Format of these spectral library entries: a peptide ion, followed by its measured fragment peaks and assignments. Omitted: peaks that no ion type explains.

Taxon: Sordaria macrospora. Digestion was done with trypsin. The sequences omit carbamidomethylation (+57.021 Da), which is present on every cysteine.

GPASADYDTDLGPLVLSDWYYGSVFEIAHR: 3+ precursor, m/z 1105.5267
312.18 48 y(2)
383.22 102 y(3)
481.20 43 b(6)-H2O
496.30 86 y(4)
625.34 45 y(5)
772.41 220 y(6)
871.48 87 y(7)
958.51 88 y(8)
1015.53 777 y(9)
1163.49 118 b(12)
1178.59 999 y(10)
1260.54 122 b(13)
1341.65 448 y(11)
1373.61 94 b(14)
1472.70 81 b(15)
1527.71 254 y(12)
Estimated confidence: 99%

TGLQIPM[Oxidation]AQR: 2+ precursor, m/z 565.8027
84.04 28 Q-NH3 immonium
86.10 381 L/I immonium
101.07 98 Q immonium
131.08 20 a(2)
143.12 21 internal-GL-CO
159.08 89 b(2)
171.11 29 internal-GL
175.12 42 y(1)
214.15 63 internal-LQ-CO
242.15 196 internal-LQ
244.17 27 a(3)
254.15 31 b(3)-H2O
272.16 166 b(3)
299.17 57 internal-GLQ
309.65 34 y(5)^2
372.22 32 a(4)
374.21 31 y(3)
382.21 33 b(4)-H2O
383.19 42 b(4)-NH3
400.22 278 b(4)
485.31 51 a(5)
495.29 22 b(5)-H2O
496.28 14 b(5)-NH3
513.30 67 b(5)
554.30 644 y(5)-CH4SO
601.27 14 y(5)-NH3
618.30 999 y(5)
667.39 161 y(6)-CH4SO
731.39 267 y(6)
795.45 130 y(7)-CH4SO
842.41 17 y(7)-NH3
859.44 139 y(7)
Estimated confidence: 99%